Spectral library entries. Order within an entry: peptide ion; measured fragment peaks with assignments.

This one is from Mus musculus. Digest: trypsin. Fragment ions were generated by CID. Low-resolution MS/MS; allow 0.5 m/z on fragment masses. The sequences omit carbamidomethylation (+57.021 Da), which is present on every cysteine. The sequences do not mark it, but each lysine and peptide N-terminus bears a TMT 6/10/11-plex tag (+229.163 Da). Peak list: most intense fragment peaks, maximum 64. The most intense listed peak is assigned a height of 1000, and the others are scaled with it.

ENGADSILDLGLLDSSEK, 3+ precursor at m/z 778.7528
376.22   278 [y1] | 377.20   50 [y1 iso1] | 487.23   57 [y2-H2O] | 505.12   357 [y2] | 506.13   76 [y2 iso1] | 574.05   55
592.13   104 [y3] | 593.17   51 [y3 iso1] | 657.90   476 [b11++] | 679.14   157 [y4] | 680.11   72 [y4 iso1] | 687.20   57
700.36   65 | 701.68   50 | 705.46   125 [b12-H2O++] | 713.20   49 | 714.61   1000 [b12++] | 722.29   110
726.98   61 | 729.23   66 | 732.93   51 | 733.64   59 | 736.14   123 | 741.60   47
743.80   159 | 746.06   60 | 748.12   79 | 749.03   64 | 751.15   98 | 752.28   122
753.28   59 | 756.16   81 | 757.53   134 | 758.22   156 | 758.95   67 | 761.07   237
762.08   77 | 763.51   52 | 764.22   93 | 765.13   85 | 765.99   86 | 766.81   403 [y12++]
767.74   79 | 769.65   183 | 770.70   257 [b13++] | 772.93   105 [prec-H2O+++] | 794.21   241 [y5] | 795.21   108 [y5 iso1]
819.51   79 | 820.41   50 | 828.49   116 [b14++] | 836.35   49 | 871.92   361 [b15++] | 872.69   150
906.63   578 [b16-H2O++] | 915.12   134 [b16++] | 916.25   69 | 917.26   54 | 918.00   115 | 971.12   225 [b17-H2O++]
980.03   72 | 1029.31   50 [b8] | 1257.45   58 [b10] | 1258.48   81
Conf.: 99%

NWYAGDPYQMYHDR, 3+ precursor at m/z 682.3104
233.17   28 | 261.06   21 | 333.28   38 | 361.07   25 | 374.38   51 | 376.27   33
382.69   24 | 389.12   68 | 416.45   47 | 427.17   56 [y3] | 502.96   23 | 506.57   25
517.24   98 [b7++] | 530.13   39 [b2] | 546.54   78 | 552.96   23 | 555.20   1000 [y8++] | 556.29   24
562.20   29 | 563.24   27 | 576.30   55 | 590.22   181 [y4] | 602.60   25 | 612.65   32
619.17   65 | 620.24   70 | 621.26   52 | 622.23   26 | 626.40   47 | 631.97   28
632.77   31 | 641.11   67 | 647.21   55 | 649.16   26 | 650.32   48 | 656.23   41
658.41   29 | 661.02   353 | 664.54   62 | 667.58   120 | 669.53   339 | 673.26   45
676.25   95 | 693.38   117 [b3] | 702.47   305 | 720.33   27 | 721.48   369 [y5] | 728.18   58
740.48   56 | 747.19   62 | 748.22   24 | 764.21   60 [b4] | 783.53   86 | 821.23   45 [b5]
832.21   26 | 849.13   143 [y6] | 850.20   39 [y6 iso1] | 878.38   43 [b12++] | 936.13   908 [b13++] | 937.39   164
1004.02   53 | 1012.15   38 | 1109.52   80 [y8] | 1196.39   30 [b8]
Conf.: 99%